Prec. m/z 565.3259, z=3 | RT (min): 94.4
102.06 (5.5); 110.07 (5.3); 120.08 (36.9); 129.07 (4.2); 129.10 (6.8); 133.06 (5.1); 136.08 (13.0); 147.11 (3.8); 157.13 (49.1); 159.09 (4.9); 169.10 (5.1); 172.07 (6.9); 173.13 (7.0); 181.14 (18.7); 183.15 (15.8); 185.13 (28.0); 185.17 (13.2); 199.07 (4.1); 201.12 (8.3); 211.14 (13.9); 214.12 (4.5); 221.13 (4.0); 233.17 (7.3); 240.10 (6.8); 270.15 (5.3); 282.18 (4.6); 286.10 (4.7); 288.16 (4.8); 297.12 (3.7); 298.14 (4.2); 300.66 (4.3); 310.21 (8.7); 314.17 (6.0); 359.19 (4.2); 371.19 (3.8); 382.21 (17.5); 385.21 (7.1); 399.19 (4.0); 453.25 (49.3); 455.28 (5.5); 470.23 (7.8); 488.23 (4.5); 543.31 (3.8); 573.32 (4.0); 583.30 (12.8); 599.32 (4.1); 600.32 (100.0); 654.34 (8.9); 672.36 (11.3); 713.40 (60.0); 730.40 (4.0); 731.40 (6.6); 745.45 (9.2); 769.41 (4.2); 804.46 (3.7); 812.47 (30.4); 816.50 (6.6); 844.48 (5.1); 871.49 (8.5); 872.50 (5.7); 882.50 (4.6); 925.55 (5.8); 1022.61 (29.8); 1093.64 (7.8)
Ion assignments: 102.06 E immonium | 120.08 F immonium | 157.13 a2 | 169.10 AP internal | 173.13 SI-CO internal | 181.14 y1 | 183.15 PI-CO internal | 185.13 b2 | 201.12 SI internal | 211.14 PI internal | 270.15 SSI-H2O internal | 282.18 IAP internal | 288.16 SSI internal | 300.66 y5²⁺ | 310.21 PIV internal | 314.17 b3 | 359.19 SSIA internal | 382.21 y3 | 453.25 y4 | 470.23 b5-H2O | 488.23 b5 | 583.30 b6-H2O | 600.32 y5 | 654.34 b7-H2O | 672.36 b7 | 713.40 y6 | 769.41 b8 | 812.47 y7 | 882.50 b9 | 925.55 y8 | 1022.61 y9 | 1093.64 y10
Best match: ALESSIAPIVIFASNR[Label:13C(6)]
Posterior probability: 99%
PTMs: a heavy SILAC label on R16 | Mass error: +3.1 ppm | Matched intensity: 76% | Backbone bonds with an ion: 12 of 15 | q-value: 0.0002 | Precursor neutral mass: 1692.956 Da | Residues whose order the peaks leave open: A1-L2, S14-N15

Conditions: Sample: Homo sapiens. Quantitative proteomic characterization of stomach (gastric) cancer cell lines using a SILAC-labelled reference proteome as an internal standard. Several gastric cancer cell lines (SNU-1, SNU-5, SNU-16, MKN-45, MKN-74) were analysed with replicates and peptide fractionation. The sample: strain: SNU-1; material: cells; health: stomach cancer; fraction: fraction 7. Cleaved with trypsin. The instrument was Q Exactive, and the fragmentation method was HCD.